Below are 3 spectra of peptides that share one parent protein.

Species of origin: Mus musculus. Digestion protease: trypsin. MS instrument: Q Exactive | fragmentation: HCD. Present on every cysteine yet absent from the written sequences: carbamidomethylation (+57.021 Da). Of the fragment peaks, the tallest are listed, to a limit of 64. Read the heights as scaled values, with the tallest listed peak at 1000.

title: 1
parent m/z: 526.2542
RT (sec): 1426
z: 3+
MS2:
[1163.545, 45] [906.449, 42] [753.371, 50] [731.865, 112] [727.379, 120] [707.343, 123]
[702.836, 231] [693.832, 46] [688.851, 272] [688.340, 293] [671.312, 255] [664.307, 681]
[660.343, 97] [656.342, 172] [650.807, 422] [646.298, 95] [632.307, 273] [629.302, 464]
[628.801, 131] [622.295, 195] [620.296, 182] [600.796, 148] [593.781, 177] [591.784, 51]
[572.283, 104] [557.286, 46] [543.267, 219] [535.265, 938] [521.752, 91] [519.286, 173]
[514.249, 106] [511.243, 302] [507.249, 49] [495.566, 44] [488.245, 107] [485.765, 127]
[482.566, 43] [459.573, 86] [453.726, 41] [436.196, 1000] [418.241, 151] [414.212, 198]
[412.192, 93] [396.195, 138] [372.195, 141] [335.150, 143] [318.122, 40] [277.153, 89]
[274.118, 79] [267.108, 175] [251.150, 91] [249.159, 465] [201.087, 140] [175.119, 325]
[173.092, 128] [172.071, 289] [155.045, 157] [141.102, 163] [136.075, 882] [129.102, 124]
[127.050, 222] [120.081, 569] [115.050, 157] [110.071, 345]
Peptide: YLHEQK(+114.04)EVTCR
Reliability: very high
Assignments:
mz,ion
110.071,imm. H
136.075,imm. Y
175.119,y1
249.159,a2
251.150,internal-LH
267.108,internal-HE
277.153,b2
318.122,y2-NH3
335.150,y2
414.212,b3
436.196,y3
453.726,y6++
521.752,b7++
535.265,y4
646.298,y5-H2O
650.807,y9++
664.307,y5
671.312,b5
707.343,y10++
906.449,y6
1163.545,y8

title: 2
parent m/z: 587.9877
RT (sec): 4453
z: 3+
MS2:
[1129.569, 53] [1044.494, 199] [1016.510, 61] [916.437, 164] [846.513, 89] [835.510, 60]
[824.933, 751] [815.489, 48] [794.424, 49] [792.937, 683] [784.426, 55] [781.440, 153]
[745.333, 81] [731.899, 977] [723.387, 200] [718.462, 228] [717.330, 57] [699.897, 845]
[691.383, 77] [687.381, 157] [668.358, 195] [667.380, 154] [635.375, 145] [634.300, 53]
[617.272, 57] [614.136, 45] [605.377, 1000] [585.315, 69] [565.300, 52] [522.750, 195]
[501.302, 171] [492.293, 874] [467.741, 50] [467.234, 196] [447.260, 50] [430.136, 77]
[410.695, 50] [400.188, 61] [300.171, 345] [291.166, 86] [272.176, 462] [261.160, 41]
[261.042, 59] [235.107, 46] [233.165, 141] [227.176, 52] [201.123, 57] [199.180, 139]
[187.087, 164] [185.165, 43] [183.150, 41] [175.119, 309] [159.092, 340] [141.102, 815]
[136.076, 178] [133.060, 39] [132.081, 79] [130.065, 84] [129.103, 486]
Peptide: LWERPSM(+15.99)QLLGLFR
Reliability: very high
Assignments:
mz,ion
159.092,imm. W
175.119,y1
199.180,internal-LL-CO
227.176,internal-LL
233.165,internal-LF-CO
261.160,internal-LF
272.176,a2
300.171,b2
492.293,y4
522.750,b8++
585.315,b4
605.377,y5
635.375,y11-CH4SO++
667.380,y11++
699.897,y12-CH4SO++
718.462,y6
723.387,y12-NH3++
731.899,y12++
792.937,y13-CH4SO++
794.424,b13++
824.933,y13++
846.513,y7
916.437,b7
1044.494,b8

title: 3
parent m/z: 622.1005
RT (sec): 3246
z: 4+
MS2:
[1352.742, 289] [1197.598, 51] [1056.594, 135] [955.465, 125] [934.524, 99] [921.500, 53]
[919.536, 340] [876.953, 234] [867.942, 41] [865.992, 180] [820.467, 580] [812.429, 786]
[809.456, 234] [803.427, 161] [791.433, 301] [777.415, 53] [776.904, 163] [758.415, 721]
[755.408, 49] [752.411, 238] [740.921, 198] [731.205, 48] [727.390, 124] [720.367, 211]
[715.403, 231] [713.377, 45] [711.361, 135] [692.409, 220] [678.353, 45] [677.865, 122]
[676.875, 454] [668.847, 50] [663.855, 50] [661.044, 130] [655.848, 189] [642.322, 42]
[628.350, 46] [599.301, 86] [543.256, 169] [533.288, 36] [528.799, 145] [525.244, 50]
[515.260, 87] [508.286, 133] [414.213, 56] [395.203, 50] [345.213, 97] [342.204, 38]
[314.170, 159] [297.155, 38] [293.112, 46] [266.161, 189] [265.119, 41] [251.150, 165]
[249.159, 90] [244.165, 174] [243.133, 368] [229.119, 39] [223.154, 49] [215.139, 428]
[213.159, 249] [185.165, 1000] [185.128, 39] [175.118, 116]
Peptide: LVEYLHIHKPAQHVQALLGYR
Reliability: very high
Assignments:
mz,ion
175.118,y1
185.128,internal-AL
185.165,a2
213.159,b2
223.154,internal-LH-CO
229.119,internal-VE
251.150,internal-LH
265.119,internal-EY-CO
266.161,internal-HK
293.112,internal-EY
297.155,internal-PAQ
342.204,b3
395.203,y3
414.213,internal-YLH
508.286,y4
528.799,y9++
543.256,internal-EYLH
628.350,y11++
661.044,y17+++
676.875,y12++
692.409,y6
715.403,b12++
740.921,y13++
755.408,b6
758.415,y19+++
791.433,y20+++
809.456,y14++
820.467,y7
865.992,y15++
919.536,y8
934.524,y16++
1056.594,y9
1352.742,y12

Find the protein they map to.
Telomerase protein component 1 (Tep1, P97499).